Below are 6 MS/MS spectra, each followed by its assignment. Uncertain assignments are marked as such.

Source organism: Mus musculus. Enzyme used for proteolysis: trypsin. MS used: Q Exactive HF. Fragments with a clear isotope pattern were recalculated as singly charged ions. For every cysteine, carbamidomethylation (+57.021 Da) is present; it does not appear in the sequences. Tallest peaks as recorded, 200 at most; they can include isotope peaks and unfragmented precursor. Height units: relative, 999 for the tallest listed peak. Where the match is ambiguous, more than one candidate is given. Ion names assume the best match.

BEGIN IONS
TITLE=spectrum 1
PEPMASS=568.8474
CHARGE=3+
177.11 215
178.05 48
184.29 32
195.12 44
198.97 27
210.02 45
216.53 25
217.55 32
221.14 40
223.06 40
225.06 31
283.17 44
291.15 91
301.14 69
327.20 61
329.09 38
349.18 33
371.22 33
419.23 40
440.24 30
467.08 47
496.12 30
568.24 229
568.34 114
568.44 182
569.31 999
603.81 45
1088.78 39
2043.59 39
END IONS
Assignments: -
Candidate peptides: not identified

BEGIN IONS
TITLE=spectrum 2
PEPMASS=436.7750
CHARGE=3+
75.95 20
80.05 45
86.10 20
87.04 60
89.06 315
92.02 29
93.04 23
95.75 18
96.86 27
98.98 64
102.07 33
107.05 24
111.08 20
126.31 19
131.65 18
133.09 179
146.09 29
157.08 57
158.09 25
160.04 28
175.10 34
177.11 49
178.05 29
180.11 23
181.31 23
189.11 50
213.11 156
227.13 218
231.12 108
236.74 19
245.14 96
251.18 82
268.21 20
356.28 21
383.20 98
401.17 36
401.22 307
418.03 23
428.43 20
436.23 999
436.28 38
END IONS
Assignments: -
Candidate peptides: not identified

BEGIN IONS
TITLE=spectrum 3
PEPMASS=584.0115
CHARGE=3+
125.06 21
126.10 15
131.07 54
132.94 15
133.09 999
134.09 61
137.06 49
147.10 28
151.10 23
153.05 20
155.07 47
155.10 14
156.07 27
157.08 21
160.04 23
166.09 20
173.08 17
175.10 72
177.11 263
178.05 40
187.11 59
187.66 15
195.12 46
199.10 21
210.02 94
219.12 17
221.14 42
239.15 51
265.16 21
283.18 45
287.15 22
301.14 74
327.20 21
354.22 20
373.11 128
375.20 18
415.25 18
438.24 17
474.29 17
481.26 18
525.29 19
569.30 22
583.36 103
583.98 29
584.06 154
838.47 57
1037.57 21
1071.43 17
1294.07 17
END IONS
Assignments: -
Candidate peptides: no peptide assigned

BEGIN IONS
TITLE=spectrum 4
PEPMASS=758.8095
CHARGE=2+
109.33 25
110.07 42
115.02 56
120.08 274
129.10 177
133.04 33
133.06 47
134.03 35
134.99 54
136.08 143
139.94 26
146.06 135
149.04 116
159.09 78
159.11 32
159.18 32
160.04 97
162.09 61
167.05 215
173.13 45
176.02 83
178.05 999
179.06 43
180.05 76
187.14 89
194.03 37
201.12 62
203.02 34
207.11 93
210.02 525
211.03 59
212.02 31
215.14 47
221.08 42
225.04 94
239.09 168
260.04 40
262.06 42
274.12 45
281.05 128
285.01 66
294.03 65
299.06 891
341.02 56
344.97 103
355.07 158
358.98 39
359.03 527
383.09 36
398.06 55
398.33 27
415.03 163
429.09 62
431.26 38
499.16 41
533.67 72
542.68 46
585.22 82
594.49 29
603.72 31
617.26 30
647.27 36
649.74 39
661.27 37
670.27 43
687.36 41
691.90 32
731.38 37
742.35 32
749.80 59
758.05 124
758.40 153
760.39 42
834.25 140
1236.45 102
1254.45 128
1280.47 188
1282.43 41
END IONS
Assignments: -
Candidate peptides: no peptide assigned

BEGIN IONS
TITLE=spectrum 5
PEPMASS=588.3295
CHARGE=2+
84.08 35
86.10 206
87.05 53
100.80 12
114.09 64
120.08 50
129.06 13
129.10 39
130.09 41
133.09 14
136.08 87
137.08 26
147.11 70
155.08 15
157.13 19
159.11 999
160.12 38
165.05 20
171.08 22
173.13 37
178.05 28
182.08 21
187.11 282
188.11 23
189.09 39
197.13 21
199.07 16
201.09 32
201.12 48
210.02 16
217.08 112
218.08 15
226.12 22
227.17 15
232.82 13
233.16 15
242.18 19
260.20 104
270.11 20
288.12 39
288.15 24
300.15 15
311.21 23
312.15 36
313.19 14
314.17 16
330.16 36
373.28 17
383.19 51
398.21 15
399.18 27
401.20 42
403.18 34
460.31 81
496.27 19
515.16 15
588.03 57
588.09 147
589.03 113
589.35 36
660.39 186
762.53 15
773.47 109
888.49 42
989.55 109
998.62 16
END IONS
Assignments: {"159.11": "a(2)", "187.11": "b(2)", "86.10": "imm(L/I)", "989.55": "y(8)", "260.20": "y(2)", "147.11": "y(1)", "201.12": "int VT", "888.49": "y(7)", "130.09": "y(1)-NH3", "189.09": "int TS", "129.10": "y(1)-H2O", "160.12": "a(2) iso1", "173.13": "int VT-CO", "84.08": "imm(K-NH3)", "288.15": "b(3)", "188.11": "b(2) iso1", "171.08": "int TS-H2O", "242.18": "y(2)-H2O"}
Candidate peptides:
  SVTSWAQRLK	unlikely, 25%

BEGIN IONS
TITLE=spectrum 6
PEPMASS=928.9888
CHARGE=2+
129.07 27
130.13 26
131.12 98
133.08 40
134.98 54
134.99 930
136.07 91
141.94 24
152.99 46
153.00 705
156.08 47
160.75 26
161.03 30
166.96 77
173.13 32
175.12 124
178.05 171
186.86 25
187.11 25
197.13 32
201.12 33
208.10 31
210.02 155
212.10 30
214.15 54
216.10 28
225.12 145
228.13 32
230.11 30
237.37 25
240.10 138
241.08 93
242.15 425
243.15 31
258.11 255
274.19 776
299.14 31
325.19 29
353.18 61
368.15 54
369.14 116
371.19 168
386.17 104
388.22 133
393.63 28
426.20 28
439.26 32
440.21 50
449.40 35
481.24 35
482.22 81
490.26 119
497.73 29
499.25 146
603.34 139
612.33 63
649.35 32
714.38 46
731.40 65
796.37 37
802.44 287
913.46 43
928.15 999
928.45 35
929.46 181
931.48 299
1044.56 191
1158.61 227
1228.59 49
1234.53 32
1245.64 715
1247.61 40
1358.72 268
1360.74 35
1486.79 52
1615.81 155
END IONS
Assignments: -
Candidate peptides: unknown